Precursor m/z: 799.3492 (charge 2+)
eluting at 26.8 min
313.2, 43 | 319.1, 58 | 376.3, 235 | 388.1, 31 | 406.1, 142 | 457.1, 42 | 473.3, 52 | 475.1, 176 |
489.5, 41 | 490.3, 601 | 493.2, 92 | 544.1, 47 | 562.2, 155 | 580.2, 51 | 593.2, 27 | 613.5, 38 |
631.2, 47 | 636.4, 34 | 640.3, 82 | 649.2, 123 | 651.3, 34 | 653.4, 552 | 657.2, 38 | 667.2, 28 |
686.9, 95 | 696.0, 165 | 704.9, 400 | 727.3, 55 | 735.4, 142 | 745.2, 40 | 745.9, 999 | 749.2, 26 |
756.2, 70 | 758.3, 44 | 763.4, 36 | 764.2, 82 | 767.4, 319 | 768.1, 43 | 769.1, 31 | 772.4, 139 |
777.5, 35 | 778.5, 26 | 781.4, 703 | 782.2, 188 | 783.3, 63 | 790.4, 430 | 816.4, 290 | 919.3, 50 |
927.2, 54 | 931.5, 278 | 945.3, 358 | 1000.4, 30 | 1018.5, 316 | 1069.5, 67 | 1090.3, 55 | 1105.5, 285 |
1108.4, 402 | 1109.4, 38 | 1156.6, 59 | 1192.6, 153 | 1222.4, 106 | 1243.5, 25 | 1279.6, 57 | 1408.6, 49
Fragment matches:
- y1 +K[+229.1629], 376.3
- y2 +N, 490.3
- y3 +Y, 653.4
- y4 +Y, 816.4
- y5 +D, 931.5
- y6 +S, 1018.5
- y7 +S, 1105.5
- y8 +S, 1192.6
- y9 +S, 1279.6
- y9^2, 640.3
- y10 +E, 1408.6
- y10^2, 704.9
- b2 +[+42.0106]-M[+15.9949]E, 319.1
- b3 +S, 406.1
- b4 +S, 493.2
- b5 +S, 580.2
- b6 +S, 667.2
- b8 +DY, 945.3
- b9 +Y, 1108.4
- b10 +N, 1222.4
- y2-17, 473.3
- y3-17, 636.4
- y6-18, 1000.4
- y10-18^2, 696.0
- b3-18, 388.1
- b4-18, 475.1
- b5-18, 562.2
- b6-18, 649.2
- b7-18, 764.2
- b8-18, 927.2
- b9-18, 1090.3
- precursor-18^2, 790.4
- b9 M+1, 1109.4
Suggested sequence: [+42.0106]-M[+15.9949]ESSSSDYYNK[+229.1629]
Confidence: 99%
Calculated mass: 1596.6817 Da | Mass error: +1.4 ppm | Backbone bonds with an ion: 10 of 10 | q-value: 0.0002 | Protein: Coiled-coil domain-containing protein 18 (CCDC18, Q5T9S5) | Position in protein: 1-11 | Protein's organism: Homo sapiens | Residues whose order the peaks leave open: none

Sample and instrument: The sample is from Homo sapiens. Sample details: run type: fraction series; strain: Jurkat; material: cells; health: T-cell acute lymphoblastic leukemia cell line; time: 4 hours; tmt channels: vehicle (DMSO) x3, ALV1 1 µM, ALV2 1 µM; fraction: 4. Digestion of the proteins employed trypsin. MS2 spectra: CID, acquired on Orbitrap Fusion Lumos. The fragment scans are low resolution (about ±0.5 m/z).